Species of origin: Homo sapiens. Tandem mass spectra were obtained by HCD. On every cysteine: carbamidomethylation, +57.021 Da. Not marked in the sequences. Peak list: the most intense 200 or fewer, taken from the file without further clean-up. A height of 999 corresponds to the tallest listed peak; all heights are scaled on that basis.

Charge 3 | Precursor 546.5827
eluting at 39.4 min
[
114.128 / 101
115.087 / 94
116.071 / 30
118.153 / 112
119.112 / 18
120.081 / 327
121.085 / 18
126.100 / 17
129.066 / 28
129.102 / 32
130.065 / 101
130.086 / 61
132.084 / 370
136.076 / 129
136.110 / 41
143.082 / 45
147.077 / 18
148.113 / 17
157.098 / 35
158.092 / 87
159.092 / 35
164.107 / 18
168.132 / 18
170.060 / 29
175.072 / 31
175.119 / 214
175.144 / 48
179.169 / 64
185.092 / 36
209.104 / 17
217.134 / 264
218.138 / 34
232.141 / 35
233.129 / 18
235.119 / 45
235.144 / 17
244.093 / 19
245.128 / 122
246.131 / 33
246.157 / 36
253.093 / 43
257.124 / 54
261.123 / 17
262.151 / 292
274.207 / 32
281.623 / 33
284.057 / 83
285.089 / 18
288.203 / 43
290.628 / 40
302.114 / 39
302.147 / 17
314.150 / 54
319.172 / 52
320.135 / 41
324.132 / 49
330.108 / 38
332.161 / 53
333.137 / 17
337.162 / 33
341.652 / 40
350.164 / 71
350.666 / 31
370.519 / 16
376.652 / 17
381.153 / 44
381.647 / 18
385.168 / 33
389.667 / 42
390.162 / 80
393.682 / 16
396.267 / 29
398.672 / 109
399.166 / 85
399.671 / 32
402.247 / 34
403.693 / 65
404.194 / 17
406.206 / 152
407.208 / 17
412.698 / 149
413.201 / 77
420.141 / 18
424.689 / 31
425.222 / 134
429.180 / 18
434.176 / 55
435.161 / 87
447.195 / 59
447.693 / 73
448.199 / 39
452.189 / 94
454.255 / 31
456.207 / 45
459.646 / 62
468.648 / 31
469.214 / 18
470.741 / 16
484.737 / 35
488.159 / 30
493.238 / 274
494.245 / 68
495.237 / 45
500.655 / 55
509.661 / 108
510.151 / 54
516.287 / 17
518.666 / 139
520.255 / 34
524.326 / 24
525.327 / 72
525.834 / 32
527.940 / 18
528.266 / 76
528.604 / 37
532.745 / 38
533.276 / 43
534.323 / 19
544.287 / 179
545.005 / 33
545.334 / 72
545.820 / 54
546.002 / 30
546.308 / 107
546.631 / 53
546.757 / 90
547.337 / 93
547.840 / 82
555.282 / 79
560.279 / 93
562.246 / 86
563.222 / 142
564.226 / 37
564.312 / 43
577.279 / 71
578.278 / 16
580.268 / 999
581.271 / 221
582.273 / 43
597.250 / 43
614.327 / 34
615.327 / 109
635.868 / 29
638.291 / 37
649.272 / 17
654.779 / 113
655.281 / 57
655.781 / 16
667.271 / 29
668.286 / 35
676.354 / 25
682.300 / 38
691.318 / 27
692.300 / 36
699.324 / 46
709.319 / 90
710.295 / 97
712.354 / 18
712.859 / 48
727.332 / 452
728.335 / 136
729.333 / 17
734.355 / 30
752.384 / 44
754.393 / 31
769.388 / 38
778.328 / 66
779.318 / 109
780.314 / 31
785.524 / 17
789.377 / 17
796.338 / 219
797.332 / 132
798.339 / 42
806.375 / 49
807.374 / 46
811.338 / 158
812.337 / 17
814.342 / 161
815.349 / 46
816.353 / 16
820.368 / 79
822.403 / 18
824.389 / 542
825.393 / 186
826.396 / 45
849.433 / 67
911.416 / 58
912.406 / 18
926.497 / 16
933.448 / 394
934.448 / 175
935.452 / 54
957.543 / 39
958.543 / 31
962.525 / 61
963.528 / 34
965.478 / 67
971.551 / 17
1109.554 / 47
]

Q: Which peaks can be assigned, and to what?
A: 580.268 y_6 | 824.389 y_8 | 727.332 y_7 | 120.081 imm. F | 493.238 y_5 | 217.134 int(PF-28) | 581.271 y_6 13C | 796.338 b_7-18 | 175.119 y_1 | 825.393 y_8 13C | 814.342 b_7 | 406.206 y_4 | 412.698 y_8^2+ | 563.222 b_5-17 | 728.335 y_7 13C | 245.128 int(PF) | 398.672 b_7-18^2+ | 710.295 b_6-17 | 452.189 b_4 | 158.092 y_1-17 | 435.161 b_4-17 | 399.166 b_7-17^2+ | 413.201 y_8^2+ 13C | 447.693 b_8-17^2+ | 494.245 y_5 13C | 403.693 y_8-18^2+ | 447.195 b_8-18^2+ | 434.176 b_4-18 | 314.150 int(FSP-18) | 332.161 int(FSP) | 319.172 y_3 | 806.375 y_8-18 | 324.132 int(AHD) | 815.349 b_7 13C | 807.374 y_8-18 13C | 456.207 b_8^2+ | 826.396 y_8 13C2 | 381.153 int(HDQ) | 582.273 y_6 13C2 | 253.093 int(HD) | 320.135 b_3-17 | 290.628 b_5^2+ | 564.226 b_5-17 13C | 185.092 int(SP) | 232.141 y_2 | 157.098 int(SP-28) | 218.138 int(PF-28) 13C | 281.623 b_5-18^2+ | 246.131 int(PF) 13C | 337.162 b_3 | 399.671 b_7-17^2+ 13C | 175.072 int(SS) | 244.093 int(DQ) | 121.085 imm. F 13C | 147.077 int(SS-28) | 302.147 y_3-17 | 407.208 y_4 13C | 404.194 y_8-18^2+ 13C | 729.333 y_7 13C2 | 209.104 int(AH) | 816.353 b_7 13C2

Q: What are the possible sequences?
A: QAHDQFSPFSSSSGR
Confidence: 99%
Competing matches: none

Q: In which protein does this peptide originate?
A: Methylcrotonoyl-CoA carboxylase subunit alpha, mitochondrial (MCCC1, Q96RQ3), residues 529 to 543.

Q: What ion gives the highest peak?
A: m/z 580.268: y_6, the last 6 residues (SSSSGR), charge 1+.

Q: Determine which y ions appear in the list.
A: y1, y2, y3, y4, y5, y6, y7 and y8.